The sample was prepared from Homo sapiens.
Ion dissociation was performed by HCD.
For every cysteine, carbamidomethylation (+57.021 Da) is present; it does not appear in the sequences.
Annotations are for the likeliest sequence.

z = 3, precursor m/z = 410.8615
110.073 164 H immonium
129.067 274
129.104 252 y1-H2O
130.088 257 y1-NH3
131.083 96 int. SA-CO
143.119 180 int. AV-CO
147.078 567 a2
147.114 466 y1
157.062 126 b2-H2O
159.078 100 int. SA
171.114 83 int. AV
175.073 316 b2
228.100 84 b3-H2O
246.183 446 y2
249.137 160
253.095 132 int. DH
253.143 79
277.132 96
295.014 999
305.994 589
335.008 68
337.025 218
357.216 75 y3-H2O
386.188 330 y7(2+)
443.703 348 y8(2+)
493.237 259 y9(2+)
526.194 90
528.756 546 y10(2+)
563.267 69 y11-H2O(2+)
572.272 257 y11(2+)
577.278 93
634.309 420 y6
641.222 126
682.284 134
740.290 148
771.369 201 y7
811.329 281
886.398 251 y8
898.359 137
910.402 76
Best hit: SSAVDHGSDEVK - 99%
Mods: none; Precursor mass error: +8.3 ppm; Intensity explained: 63%; Source protein: T-complex protein 1 subunit beta (CCT2, P78371); Position in protein: 143-154; Organism: Homo sapiens; Neutral mass: 1229.563 Da; Order not fixed by the main ion series: G7-E10